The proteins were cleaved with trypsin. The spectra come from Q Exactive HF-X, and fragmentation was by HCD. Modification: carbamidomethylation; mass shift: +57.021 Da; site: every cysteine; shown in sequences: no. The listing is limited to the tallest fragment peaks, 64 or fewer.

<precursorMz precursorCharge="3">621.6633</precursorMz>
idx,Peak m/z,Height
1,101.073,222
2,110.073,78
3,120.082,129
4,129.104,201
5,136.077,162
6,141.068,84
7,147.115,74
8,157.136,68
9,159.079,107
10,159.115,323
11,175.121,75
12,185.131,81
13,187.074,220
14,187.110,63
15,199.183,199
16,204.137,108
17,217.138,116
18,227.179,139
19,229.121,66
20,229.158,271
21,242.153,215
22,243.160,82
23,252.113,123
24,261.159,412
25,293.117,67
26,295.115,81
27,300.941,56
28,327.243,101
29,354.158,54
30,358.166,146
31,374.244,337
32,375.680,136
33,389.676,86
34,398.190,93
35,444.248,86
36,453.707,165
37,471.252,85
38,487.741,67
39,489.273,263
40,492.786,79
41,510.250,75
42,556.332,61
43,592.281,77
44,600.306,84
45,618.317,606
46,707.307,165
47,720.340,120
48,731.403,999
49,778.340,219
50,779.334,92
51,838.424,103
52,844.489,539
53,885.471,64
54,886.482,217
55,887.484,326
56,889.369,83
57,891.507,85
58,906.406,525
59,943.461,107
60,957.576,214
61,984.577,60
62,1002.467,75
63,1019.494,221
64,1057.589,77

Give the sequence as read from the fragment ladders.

Taking the precursor at m/z 621.6633 with its charge of 3+, we get a neutral mass of 1861.968 Da.

y series, reading in from the C-terminus, initial value water plus a proton (19.018):
y1 147.115: +128.097 = K
y2 204.137: +57.022 = G
y3 261.159: +57.022 = G
y4 374.244: +113.085 = L/I
y5 489.273: +115.029 = D
y6 618.317: +129.044 = E
y7 731.403: +113.086 = L/I
y8 844.489: +113.086 = L/I
y9 957.576: +113.087 = L/I
From the last y ion up to MH+: 905.40 = a gap, left open

In the b series, reading runs from the N-terminus and begins at a proton (1.007):
b ion 187.074: +186.067 = a gap that may be W, or A + D, or E + G (this step gives no order)
b ion 592.281: +405.207 = a gap, left open
b ion 707.307: +115.026 = D
b ion 778.340: +71.033 = A
b ion 906.406: +128.066 = Q
b ion 1019.494: +113.088 = L/I

These steps get as far as (186.067 Da)(405.207 Da)DAQLLLEDLGGK, leaving the gaps open. L = Leu or Ile.

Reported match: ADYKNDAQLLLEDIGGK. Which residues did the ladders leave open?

186.067: AD, 186.064 by calculation
405.207: YKN, 405.201 by calculation
Its calculated mass is 1861.942 Da, and the precursor gives 1861.968.

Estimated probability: 0.99
Annotation:
y(1)	147.115
y(2)	204.137
y(3)	261.159
y(4)	374.244
y(5)	489.273
y(6)	618.317
y(7)	731.403
y(8)	844.489
y(9)	957.576
b(2)	187.074
b(5)	592.281
b(6)	707.307
b(6)^2	354.158
b(7)	778.340
b(7)^2	389.676
b(8)	906.406
b(8)^2	453.707
b(9)	1019.494
b(9)^2	510.250
y(1)-H2O	129.104
y(2)-NH3	187.110
y(6)-H2O	600.306
b(9)-NH3	1002.467
a(2)	159.079
internal LL-CO	199.183
internal LL	227.179
internal DI	229.121
internal QL	242.153
internal LED	358.166
internal LLED	471.252
Q immonium	101.073
Y immonium	136.077